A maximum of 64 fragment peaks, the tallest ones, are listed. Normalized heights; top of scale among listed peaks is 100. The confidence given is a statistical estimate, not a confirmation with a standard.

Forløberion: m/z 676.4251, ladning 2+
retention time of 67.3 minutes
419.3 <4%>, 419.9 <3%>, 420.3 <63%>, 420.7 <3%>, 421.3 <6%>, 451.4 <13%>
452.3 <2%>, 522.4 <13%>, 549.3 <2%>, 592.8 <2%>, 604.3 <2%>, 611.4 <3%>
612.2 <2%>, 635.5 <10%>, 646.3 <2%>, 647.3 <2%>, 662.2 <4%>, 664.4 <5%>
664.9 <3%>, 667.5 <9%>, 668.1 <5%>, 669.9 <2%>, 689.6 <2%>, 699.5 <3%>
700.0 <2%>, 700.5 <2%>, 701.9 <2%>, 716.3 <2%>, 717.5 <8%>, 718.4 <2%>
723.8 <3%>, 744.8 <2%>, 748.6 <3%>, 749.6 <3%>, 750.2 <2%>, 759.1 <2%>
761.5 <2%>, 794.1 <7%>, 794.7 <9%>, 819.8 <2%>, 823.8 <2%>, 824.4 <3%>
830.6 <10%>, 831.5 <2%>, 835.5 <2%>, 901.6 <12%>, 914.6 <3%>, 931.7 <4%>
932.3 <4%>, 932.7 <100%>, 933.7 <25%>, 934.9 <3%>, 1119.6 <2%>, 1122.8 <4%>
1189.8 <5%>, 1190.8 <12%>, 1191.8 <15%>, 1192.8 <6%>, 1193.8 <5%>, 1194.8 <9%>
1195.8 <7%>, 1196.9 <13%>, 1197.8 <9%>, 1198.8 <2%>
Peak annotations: 451.4 = y1+ +K(tmtpro), 522.4 = y2+ +A, 635.5 = y3+ +L, 748.6 = y4+ +L, 932.7 = y6+ +PS, 420.3 = b1+ +(tmtpro)-D, 604.3 = b3+ +PS, 717.5 = b4+ +L, 830.6 = b5+ +L, 901.6 = b6+ +A, 914.6 = y6-H2O+, 699.5 = b4-H2O+, 667.5 = precursor-H2O++, 452.3 = y1+ iso1, 718.4 = b4+ iso1, 831.5 = b5+ iso1, 933.7 = y6+ iso1
Best candidate: (tmtpro)-DPSLLAK(tmtpro) (99%)
Formula: C49[13C]14H108N10[15N]4O17
Calculated mass: 1350.8368 Da
Share of listed intensity explained: 59%
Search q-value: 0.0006
Observed mass: 1350.836 Da
Stretches of unproven order: P2-S3

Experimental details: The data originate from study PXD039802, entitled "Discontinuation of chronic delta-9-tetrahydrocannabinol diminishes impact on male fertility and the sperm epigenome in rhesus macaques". The sample comes from Macaca mulatta. Sample details: run type: fraction series; material: seminal fluid; mixed conditions: pre-THC, moderate THC, heavy THC and post-discontinuation samples plus pooled reference. Digest: trypsin. Instrument: Orbitrap Fusion. Fragment masses are of low resolution, good to about 0.5 m/z.